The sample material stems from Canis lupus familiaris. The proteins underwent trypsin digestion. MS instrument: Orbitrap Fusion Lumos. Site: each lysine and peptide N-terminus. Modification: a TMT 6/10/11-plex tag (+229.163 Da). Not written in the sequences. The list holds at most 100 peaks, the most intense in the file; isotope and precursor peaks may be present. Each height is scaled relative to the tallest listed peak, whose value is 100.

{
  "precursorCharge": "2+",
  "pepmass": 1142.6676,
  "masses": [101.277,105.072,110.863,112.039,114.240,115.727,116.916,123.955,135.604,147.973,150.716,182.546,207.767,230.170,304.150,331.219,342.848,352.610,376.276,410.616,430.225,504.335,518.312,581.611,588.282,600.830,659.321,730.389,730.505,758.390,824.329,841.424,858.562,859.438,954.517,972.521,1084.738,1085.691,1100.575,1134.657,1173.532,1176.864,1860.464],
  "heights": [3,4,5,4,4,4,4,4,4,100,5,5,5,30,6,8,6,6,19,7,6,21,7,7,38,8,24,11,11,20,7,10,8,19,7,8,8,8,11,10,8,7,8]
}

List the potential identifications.
1. ENDAVTIQVLNQLIQK: 99%

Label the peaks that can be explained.
m/z 230.170: cleaved tag
m/z 331.219: a1
m/z 376.276: y1
m/z 504.335: y2
m/z 588.282: b3
m/z 659.321: b4
m/z 730.389: a5
m/z 730.505: y4
m/z 758.390: b5
m/z 841.424: b6-H2O
m/z 858.562: y5
m/z 859.438: b6
m/z 954.517: b7-H2O
m/z 972.521: b7
m/z 1085.691: y7
m/z 1100.575: b8

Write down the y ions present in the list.
y1, y2, y4, y5 and y7.